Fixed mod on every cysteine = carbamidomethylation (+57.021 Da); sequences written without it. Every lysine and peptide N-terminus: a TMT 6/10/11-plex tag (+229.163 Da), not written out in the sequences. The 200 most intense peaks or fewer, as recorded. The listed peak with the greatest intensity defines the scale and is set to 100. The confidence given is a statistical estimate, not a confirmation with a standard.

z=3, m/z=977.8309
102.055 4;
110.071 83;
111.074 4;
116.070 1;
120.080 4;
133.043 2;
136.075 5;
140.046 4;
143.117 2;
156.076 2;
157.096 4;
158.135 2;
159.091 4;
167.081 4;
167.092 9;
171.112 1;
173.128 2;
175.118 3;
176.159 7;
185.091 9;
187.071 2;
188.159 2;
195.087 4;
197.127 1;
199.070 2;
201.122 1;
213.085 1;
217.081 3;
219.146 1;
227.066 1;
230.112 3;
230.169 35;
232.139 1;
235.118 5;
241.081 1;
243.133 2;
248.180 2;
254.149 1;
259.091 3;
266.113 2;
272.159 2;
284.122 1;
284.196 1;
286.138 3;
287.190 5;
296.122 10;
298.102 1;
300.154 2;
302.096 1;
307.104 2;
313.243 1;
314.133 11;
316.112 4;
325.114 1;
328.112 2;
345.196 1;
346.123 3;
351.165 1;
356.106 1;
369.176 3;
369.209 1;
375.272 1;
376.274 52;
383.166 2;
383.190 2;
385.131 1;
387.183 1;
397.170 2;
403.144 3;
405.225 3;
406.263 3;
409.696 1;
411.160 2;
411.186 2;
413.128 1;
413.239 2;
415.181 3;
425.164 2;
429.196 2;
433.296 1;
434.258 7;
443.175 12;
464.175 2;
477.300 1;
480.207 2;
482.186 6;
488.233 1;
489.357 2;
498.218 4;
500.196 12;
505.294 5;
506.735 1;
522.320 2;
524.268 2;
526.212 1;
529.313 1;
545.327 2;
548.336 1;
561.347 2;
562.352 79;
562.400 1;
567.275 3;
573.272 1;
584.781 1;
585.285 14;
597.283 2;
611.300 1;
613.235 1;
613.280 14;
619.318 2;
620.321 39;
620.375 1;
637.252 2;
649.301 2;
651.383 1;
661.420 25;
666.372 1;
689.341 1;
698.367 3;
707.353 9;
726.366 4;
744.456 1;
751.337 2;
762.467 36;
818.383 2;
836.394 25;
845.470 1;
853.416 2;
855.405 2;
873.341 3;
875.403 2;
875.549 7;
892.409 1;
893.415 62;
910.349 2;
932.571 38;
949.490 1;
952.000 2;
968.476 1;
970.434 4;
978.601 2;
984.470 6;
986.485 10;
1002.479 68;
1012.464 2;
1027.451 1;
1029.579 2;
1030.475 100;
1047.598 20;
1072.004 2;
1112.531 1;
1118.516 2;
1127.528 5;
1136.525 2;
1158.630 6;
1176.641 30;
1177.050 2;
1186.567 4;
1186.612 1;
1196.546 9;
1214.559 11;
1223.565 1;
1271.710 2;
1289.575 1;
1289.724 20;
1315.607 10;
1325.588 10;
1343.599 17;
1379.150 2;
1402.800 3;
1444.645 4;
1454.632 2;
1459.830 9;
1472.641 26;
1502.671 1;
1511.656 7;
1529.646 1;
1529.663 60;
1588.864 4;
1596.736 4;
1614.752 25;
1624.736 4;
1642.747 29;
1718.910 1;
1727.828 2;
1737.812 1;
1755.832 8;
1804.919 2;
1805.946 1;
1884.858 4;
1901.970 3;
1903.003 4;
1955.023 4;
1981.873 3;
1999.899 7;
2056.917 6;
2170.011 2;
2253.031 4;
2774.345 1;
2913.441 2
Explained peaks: 376.274 y1, 562.352 y2, 661.420 y3, 762.467 y4, 875.549 y5, 932.571 y6, 1047.598 y7, 1176.641 y8, 1289.724 y9, 1402.800 y10, 1459.830 y11, 1588.864 y12, 287.190 b1, 434.258 b2, 505.294 b3, 620.321 b4, 707.353 b5, 836.394 b6, 893.415 b7, 1030.475 b8, 1127.528 b9, 1214.559 b10, 1343.599 b11, 1472.641 b12, 1529.663 b13, 1642.747 b14, 1755.832 b15, 1884.858 b16, 1999.899 b17, 2056.917 b18, 2170.011 b19, 545.327 y2-NH3, 744.456 y4-H2O, 1029.579 y7-H2O, 1158.630 y8-H2O, 1271.710 y9-H2O, 689.341 b5-H2O, 818.383 b6-H2O, 875.403 b7-H2O, 1012.464 b8-H2O, 506.735 b8-H2O(2+), 1196.546 b10-H2O, 1325.588 b11-H2O, 1454.632 b12-H2O, 1511.656 b13-H2O, 1624.736 b14-H2O, 1737.812 b15-H2O, 1981.873 b17-H2O, 2253.031 b20-H2O, 406.263 a2, 477.300 a3, 1002.479 a8, 1186.567 a10, 1315.607 a11, 1444.645 a12, 1614.752 a14, 1727.828 a15, 143.117 internal GL-CO, 157.096 internal PS-CO, 167.081 internal PS-H2O, 167.092 internal GH-CO, 171.112 internal GL, 173.128 internal TV-CO, 185.091 internal PS, 187.071 internal AD, 195.087 internal GH, 199.070 internal SE-H2O, 201.122 internal TV, 217.081 internal SE, 235.118 internal HP, 241.081 internal EE-H2O, 243.133 internal IE, 254.149 internal GLT-H2O, 259.091 internal EE, 272.159 internal GLT, 284.196 internal GLI, 286.138 internal DGL, 296.122 internal PSE-H2O, 298.102 internal EEG-H2O, 300.154 internal EGL, 302.096 internal EDG, 314.133 internal PSE, 316.112 internal EEG, 328.112 internal SEE-H2O, 346.123 internal SEE, 387.183 internal DGLT, 403.144 internal ADSE, 411.160 internal SEGH, 413.239 internal EGLI, 415.181 internal IEDG, 429.196 internal EEGL, 443.175 internal PSEE, 500.196 internal PSEEG, 613.280 internal PSEEGL, 102.055 immonium E, 110.071 immonium H, 120.080 immonium F, 159.091 immonium W, 230.169 cleaved tag, 111.074 immonium H isotope
Shortlist:
- GFADSEGHPSEEGLIEDGLTVWK (confidence 99%)
PTMs: only the fixed ones | Formula: C125[13C]8H201N29[15N]2O43 | Precursor error: +0.2 ppm | Explained intensity: 84% | Neutral mass: 2930.471 Da

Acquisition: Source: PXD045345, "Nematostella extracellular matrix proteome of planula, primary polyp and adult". Taxon: Nematostella vectensis. The digesting enzyme was trypsin. Acquisition instrument: Q Exactive.